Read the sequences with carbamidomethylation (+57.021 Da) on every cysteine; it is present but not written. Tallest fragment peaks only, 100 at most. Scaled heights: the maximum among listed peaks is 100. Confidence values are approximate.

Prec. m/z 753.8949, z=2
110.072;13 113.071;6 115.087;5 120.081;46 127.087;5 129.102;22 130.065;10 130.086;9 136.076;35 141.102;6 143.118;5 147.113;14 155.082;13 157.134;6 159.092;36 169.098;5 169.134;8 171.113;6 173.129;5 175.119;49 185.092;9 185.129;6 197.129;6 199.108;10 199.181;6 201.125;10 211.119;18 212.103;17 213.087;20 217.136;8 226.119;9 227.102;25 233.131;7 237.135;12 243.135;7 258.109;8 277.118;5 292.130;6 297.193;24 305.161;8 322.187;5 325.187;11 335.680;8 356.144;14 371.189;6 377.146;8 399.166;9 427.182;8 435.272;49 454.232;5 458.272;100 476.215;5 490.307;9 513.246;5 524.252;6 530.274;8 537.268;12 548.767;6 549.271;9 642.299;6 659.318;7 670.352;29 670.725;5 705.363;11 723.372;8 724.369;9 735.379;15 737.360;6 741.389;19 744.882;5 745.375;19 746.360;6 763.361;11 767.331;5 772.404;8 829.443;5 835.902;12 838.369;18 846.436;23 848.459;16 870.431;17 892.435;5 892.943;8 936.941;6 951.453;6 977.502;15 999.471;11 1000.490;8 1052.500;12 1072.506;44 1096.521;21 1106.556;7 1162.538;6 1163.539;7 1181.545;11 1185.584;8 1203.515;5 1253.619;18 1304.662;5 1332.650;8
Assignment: (+26)-ARFEELNADLFR, 0.85 or another sequence or form, 0.15
Modifications: an acetaldehyde adduct on the N-terminus
Calculated monoisotopic mass: 1505.7627 Da
Precursor mass error: +8.3 ppm
Bond coverage: 9 of 11
Neutral mass: 1505.775 Da
Residues the ladder does not order: N7-D9
Assignments:
mz,ion
175.119,y1
435.272,y3
120.081,immonium F
1072.506,b9
745.375,precursor-NH3++
1253.619,y10
848.459,y7
977.502,y8
735.379,y6
237.135,b2-NH3
705.363,y11++
305.161,y2-NH3
530.274,b4
772.404,b6
1185.584,b10
1332.650,b11
659.318,b5
1106.556,y9
642.299,b5-NH3
322.187,y2
1304.662,a11
744.882,precursor-H2O++
513.246,b4-NH3

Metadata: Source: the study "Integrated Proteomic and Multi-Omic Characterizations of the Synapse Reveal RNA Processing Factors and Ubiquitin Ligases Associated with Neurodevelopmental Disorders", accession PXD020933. Organisms in this study: Homo sapiens and Mus musculus. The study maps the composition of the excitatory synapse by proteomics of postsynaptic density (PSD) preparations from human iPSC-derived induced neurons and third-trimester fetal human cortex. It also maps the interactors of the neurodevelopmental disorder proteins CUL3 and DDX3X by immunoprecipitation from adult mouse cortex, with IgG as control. The sample: strain: hiPSC-derived induced neurons; material: induced neurons; time: 3 weeks; extract: postsynaptic density fraction. The proteins were cleaved with trypsin. MS instrument: Q Exactive | fragmentation: HCD.